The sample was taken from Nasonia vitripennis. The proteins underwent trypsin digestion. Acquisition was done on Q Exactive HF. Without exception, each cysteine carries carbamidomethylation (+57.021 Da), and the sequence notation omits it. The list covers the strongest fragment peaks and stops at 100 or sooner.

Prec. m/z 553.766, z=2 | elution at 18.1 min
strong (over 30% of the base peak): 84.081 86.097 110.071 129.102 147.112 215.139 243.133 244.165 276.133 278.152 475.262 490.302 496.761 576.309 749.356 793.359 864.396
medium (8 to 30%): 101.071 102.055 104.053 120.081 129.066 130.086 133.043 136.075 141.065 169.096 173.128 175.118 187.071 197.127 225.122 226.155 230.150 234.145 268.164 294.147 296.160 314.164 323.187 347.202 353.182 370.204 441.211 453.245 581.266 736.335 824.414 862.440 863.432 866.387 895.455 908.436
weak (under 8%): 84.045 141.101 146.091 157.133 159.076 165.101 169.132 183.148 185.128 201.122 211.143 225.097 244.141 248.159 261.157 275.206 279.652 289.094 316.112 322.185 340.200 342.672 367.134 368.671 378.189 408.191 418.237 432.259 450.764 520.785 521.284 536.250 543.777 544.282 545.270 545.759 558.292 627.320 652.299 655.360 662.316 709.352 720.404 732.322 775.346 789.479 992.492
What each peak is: 175.118 (y1), 347.202 (y3), 418.237 (y4), 475.262 (y5), 576.309 (y6), 736.335 (y7), 368.671 (y7²⁺), 793.359 (y8), 864.396 (y9), 243.133 (b2), 558.292 (y6-H2O), 279.652 (y6-H2O²⁺), 775.346 (y8-H2O), 225.122 (b2-H2O), 296.160 (b3-H2O), 353.182 (b4-H2O), 102.055 (a1), 215.139 (a2), 289.094 (internal AGC), 84.045 (imm(E-H2O)), 86.097 (imm(L/I)), 133.043 (imm(C(cam)))
Match: ELAGCTGATAR, 99%
Modified residues: only the fixed ones | Chemical formula: C43H75N15O17S | Monoisotopic mass: 1105.5186 Da | Protein match: PX domain-containing protein (A0A7M7T7P7) | Residues: 332-342